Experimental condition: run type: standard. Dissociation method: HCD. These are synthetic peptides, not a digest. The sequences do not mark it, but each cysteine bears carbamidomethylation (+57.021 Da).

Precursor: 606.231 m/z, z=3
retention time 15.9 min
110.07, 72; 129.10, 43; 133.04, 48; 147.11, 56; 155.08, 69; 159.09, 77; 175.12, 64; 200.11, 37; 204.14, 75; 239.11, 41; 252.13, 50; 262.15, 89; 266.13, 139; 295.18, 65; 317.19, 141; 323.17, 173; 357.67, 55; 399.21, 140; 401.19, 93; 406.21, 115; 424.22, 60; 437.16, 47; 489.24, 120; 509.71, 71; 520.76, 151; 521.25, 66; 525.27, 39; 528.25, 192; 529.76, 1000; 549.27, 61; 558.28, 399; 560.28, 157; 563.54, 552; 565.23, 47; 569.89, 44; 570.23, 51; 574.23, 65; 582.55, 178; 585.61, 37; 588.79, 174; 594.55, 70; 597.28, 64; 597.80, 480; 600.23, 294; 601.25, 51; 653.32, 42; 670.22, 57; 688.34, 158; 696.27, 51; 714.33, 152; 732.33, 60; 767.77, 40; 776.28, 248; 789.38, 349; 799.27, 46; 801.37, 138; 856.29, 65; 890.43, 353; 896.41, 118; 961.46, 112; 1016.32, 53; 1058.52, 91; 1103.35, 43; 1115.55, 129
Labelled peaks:
175.12: y1
262.15: y2
399.21: y3
200.11: y3(2+)
528.25: y4
714.33: y5
357.67: y5(2+)
801.37: y6
401.19: y6(2+)
509.71: y8(2+)
574.23: y9(2+)
696.27: y11(2+)
776.28: y12(2+)
563.54: y13(3+)
582.55: y14(3+)
266.13: b3
670.22: b6
799.27: b7
856.29: b8
1016.32: b9
1103.35: b10
565.23: y9-18(2+)
767.77: y12-17(2+)
600.23: precursor-18(3+)
110.07: immonium H
133.04: immonium C(cam)
159.09: immonium W
Interpretation: AGHCEDEGCSWEHSR
Confidence: 0.99
Other possibilities: none found
Intensity explained: 37% | Bonds covered: 13 of 14 | Order taken from the database: E5-D6